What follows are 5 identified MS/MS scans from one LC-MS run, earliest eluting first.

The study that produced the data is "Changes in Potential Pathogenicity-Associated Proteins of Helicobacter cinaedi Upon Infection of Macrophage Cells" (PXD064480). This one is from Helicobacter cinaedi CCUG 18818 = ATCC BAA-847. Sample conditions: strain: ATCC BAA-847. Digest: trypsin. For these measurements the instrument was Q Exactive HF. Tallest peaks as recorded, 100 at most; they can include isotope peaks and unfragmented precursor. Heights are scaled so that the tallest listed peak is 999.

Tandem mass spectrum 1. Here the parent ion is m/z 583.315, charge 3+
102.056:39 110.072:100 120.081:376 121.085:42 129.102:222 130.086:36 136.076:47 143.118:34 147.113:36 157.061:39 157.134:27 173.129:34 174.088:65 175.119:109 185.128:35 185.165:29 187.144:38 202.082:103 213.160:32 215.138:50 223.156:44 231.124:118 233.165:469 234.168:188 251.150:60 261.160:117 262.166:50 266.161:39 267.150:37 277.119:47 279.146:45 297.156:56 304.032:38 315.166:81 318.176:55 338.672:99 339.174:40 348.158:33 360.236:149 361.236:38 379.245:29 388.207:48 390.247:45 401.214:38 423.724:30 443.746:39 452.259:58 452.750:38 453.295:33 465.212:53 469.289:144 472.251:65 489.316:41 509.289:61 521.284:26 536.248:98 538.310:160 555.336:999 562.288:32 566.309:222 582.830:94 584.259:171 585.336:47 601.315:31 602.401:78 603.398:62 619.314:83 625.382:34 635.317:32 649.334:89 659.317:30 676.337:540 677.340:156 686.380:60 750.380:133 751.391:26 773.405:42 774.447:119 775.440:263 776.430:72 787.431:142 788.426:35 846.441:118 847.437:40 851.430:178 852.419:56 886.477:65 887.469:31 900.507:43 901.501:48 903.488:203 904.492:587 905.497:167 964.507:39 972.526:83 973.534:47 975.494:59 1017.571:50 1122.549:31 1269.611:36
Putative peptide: KHIVFFEAVGGSDKGR picked at isotope +1 - 0.99
Bond coverage: 12 of 15 | Residues whose order the peaks leave open: K1-H2, S12-D13, K14-G15
Peak annotations: 102.056: E immonium, 110.072: H immonium, 120.081: F immonium, 121.085: F immonium isotope, 175.119: y1, 202.082: internal-GGS, 266.161: b2, 338.672: y7²⁺, 339.174: y7²⁺ isotope, 348.158: internal-FEA, 360.236: y3, 361.236: y3 isotope, 379.245: b3, 388.207: y8²⁺, 423.724: y9²⁺, 562.288: y5, 619.314: y6, 625.382: b5, 635.317: y12²⁺, 659.317: y7-NH3, 676.337: y7, 677.340: y7 isotope, 846.441: y9, 847.437: y9 isotope, 901.501: b7, 972.526: b8, 973.534: b8 isotope, 975.494: y10, 1122.549: y11, 1269.611: y12

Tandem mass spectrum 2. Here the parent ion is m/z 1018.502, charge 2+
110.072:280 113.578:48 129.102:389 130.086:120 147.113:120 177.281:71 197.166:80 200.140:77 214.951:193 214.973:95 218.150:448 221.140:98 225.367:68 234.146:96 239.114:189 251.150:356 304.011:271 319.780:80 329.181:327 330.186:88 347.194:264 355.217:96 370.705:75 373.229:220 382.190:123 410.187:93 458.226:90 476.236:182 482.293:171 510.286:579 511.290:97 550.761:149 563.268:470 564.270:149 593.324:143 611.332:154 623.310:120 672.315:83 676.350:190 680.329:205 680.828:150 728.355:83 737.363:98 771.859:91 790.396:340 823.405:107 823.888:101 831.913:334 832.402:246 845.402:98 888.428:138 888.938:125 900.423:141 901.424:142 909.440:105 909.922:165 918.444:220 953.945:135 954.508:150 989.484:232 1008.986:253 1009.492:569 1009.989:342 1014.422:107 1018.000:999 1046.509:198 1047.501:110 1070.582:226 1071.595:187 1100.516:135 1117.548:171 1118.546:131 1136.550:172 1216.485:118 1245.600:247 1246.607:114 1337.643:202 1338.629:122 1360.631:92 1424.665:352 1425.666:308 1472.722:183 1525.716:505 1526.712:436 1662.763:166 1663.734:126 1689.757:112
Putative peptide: KMLHTSSNFAQNLSEEAK picked at isotope +1 - 0.99
Bond coverage: 16 of 17 | Residues whose order the peaks leave open: S7-N8
Peak annotations: 110.072: H immonium, 129.102: y1-H2O, 130.086: y1-NH3, 147.113: y1, 200.140: y2-H2O, 218.150: y2, 239.114: internal-HT, 251.150: internal-LH, 329.181: y3-H2O, 330.186: y3-H2O isotope, 347.194: y3, 355.217: b3-H2O, 373.229: b3, 382.190: internal-MLH, 458.226: y4-H2O, 476.236: y4, 482.293: a4, 510.286: b4, 511.290: b4 isotope, 550.761: b10-NH3²⁺, 563.268: y5, 564.270: y5 isotope, 593.324: b5-H2O, 611.332: b5, 623.310: b11²⁺, 676.350: y6, 680.329: b12²⁺, 680.828: b12²⁺ isotope, 728.355: b13-NH3²⁺, 771.859: b14-NH3²⁺, 790.396: y7, 888.428: y16²⁺, 900.423: b16-H2O²⁺, 901.424: y8-NH3, 909.440: b16²⁺, 918.444: y8, 953.945: y17²⁺, 989.484: y9, 1008.986: p-H2O²⁺, 1009.492: p-NH3²⁺, 1009.989: p-NH3²⁺ isotope, 1018.000: p²⁺, 1046.509: b9, 1100.516: b10-NH3, 1117.548: b10, 1118.546: b10 isotope, 1136.550: y10, 1245.600: b11, 1246.607: b11 isotope, 1337.643: y12, 1424.665: y13, 1425.666: y13 isotope, 1472.722: b13, 1525.716: y14, 1526.712: y14 isotope, 1662.763: y15

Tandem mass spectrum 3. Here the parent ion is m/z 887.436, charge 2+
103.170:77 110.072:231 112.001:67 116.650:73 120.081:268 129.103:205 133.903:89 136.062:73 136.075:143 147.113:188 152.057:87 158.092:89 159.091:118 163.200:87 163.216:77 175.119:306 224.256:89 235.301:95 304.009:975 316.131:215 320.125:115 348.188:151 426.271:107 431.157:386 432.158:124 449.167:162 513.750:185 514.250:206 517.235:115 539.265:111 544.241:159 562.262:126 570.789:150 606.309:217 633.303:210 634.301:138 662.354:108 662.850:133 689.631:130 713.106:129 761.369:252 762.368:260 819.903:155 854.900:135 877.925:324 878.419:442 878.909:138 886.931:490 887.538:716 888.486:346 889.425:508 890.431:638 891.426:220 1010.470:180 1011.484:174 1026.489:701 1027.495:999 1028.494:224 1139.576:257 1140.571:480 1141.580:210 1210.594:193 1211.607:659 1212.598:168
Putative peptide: EGFDIALHQQC(cam)NALR picked at isotope +2 - 0.99
Bond coverage: 8 of 14 | Source protein: UDP-N-acetylenolpyruvoylglucosamine reductase (murB, A0AAI8MP96) | Residues whose order the peaks leave open: E1-D4, C11-L14
Peak annotations: 110.072: H immonium, 120.081: F immonium, 158.092: y1-NH3, 175.119: y1, 316.131: b3-H2O, 320.125: internal-GFD, 431.157: b4-H2O, 432.158: b4-H2O isotope, 449.167: b4, 513.750: y8²⁺, 514.250: y8²⁺ isotope, 544.241: b5-H2O, 633.303: y5, 634.301: y5 isotope, 662.354: y11²⁺, 662.850: y11²⁺ isotope, 761.369: y6, 762.368: y6 isotope, 877.925: p-NH3²⁺, 878.419: p-NH3²⁺ isotope, 889.425: y7, 890.431: y7 isotope, 1026.489: y8, 1027.495: y8 isotope, 1028.494: y8 2nd isotope, 1139.576: y9, 1140.571: y9 isotope, 1141.580: y9 2nd isotope, 1210.594: y10, 1211.607: y10 isotope

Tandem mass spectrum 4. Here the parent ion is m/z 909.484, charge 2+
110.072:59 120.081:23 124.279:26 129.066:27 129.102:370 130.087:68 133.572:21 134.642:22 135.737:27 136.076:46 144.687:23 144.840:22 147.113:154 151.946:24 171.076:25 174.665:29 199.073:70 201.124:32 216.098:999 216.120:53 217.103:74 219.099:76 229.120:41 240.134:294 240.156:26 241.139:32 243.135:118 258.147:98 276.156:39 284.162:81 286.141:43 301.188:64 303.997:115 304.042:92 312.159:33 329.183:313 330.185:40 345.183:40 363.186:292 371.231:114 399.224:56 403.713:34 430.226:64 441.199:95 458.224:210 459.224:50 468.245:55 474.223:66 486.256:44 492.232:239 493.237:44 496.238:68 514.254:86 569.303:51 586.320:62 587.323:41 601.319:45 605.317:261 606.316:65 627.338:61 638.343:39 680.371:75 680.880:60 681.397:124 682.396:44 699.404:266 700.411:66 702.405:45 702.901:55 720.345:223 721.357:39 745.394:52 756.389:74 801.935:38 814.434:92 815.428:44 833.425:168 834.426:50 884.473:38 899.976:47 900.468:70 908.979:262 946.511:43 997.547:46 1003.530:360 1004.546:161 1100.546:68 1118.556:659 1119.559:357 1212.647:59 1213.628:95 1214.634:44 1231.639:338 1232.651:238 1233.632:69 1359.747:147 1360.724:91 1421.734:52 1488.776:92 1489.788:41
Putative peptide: TNIEKLN(deam)GIIDIESEK picked at isotope +1 - 0.90
Bond coverage: 14 of 15 | Source protein: histidine kinase (cheA, A0AAI8QHY6) | Residues whose order the peaks leave open: T1-N2
Peak annotations: 129.102: y1-H2O, 130.087: y1-NH3, 147.113: y1, 199.073: b2-NH3, 201.124: internal-LN(deam)-CO, 216.098: b2, 217.103: b2 isotope, 229.120: internal-LN(deam), 243.135: internal-IE, 258.147: y2-H2O, 276.156: y2, 286.141: internal-LN(deam)G, 301.188: a3, 312.159: b3-NH3, 329.183: b3, 330.185: b3 isotope, 363.186: y3, 371.231: internal-IEK, 399.224: internal-LN(deam)GI, 430.226: a4, 441.199: b4-NH3, 458.224: b4, 459.224: b4 isotope, 474.223: y4-H2O, 486.256: internal-EKLN(deam), 492.232: y4, 493.237: y4 isotope, 586.320: b5, 587.323: b5 isotope, 605.317: y5, 606.316: y5 isotope, 680.371: y12²⁺, 681.397: b6-H2O, 682.396: b6-H2O isotope, 699.404: b6, 700.411: b6 isotope, 720.345: y6, 814.434: b7, 833.425: y7, 834.426: y7 isotope, 899.976: p-H2O²⁺, 900.468: p-NH3²⁺, 908.979: p²⁺, 946.511: y8, 1003.530: y9, 1100.546: y10-H2O, 1118.556: y10, 1119.559: y10 isotope, 1212.647: b11, 1213.628: y11-H2O, 1214.634: y11-H2O isotope, 1231.639: y11, 1232.651: y11 isotope, 1359.747: y12, 1488.776: y13, 1489.788: y13 isotope

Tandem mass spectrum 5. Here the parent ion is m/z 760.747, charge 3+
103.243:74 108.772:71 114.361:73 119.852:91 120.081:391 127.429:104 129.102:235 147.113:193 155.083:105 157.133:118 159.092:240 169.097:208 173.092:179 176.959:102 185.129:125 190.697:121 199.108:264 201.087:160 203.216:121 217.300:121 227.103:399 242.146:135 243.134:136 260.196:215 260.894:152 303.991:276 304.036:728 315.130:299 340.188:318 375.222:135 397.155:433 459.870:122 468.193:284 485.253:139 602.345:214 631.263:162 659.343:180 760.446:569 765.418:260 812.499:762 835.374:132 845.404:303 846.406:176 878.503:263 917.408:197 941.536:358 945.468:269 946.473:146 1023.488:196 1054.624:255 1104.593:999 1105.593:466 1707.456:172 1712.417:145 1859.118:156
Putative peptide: AENLGYTLTLVPELYLNDIK picked at isotope +1 - 0.90
Bond coverage: 9 of 19 | Source protein: Alkanesulfonate monooxygenase (HCBAA847_2293, A0AAI8QI79) | Residues whose order the peaks leave open: A1-E2, L4-V11, P12-E13, L16-N17
Peak annotations: 129.102: y1-H2O, 147.113: y1, 173.092: a2, 201.087: b2, 260.196: y2, 315.130: b3, 340.188: internal-PEL, 375.222: y3, 602.345: y5, 631.263: b6-NH3, 765.418: y6, 845.404: b8-NH3, 846.406: b8-NH3 isotope, 878.503: y7, 945.468: b9-H2O, 946.473: b9-H2O isotope, 1104.593: y9, 1105.593: y9 isotope